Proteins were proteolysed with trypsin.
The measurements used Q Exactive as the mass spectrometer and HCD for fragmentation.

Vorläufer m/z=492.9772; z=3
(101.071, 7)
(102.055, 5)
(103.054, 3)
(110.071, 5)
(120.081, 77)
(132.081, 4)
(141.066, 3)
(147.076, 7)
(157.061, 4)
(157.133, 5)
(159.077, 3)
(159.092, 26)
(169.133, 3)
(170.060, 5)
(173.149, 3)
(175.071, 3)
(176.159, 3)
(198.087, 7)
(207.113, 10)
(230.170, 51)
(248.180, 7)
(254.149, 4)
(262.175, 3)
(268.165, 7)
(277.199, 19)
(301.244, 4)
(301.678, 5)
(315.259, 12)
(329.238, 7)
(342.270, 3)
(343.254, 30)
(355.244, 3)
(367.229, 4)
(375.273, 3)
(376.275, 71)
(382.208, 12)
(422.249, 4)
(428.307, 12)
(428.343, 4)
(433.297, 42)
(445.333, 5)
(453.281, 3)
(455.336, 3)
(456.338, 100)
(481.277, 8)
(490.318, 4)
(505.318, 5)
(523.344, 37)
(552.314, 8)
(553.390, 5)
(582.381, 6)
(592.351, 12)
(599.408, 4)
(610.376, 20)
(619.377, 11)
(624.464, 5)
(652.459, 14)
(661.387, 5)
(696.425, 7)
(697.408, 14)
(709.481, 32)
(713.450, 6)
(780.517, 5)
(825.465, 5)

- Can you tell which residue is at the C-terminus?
  Lysine (K).

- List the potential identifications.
  [+229.1629]-ILPVGASSFK[+229.1629], probability 0.99

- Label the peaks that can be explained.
  120.081: immonium F
141.066: internal AS-18
147.076: internal SS-28
157.061: internal SS-18
159.077: internal AS
175.071: internal SS
230.170: whole tag
254.149: internal PVG
262.175: y2^2+
315.259: a1
343.254: b1
376.275: y1
428.343: a2
456.338: b2
523.344: y2
553.390: b3
610.376: y3
624.464: a4
652.459: b4
697.408: y4
709.481: b5
780.517: b6
825.465: y6

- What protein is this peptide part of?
  phosphopyruvate hydratase (ENO1, A0A669E8K2), residues 189 to 198.

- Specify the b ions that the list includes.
  b1, b2, b3, b4, b5 and b6.

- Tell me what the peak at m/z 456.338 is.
  Assignment for m/z 456.338: b2, i.e. the first 2 residues (IL), charge 1+.

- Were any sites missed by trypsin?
  There are none.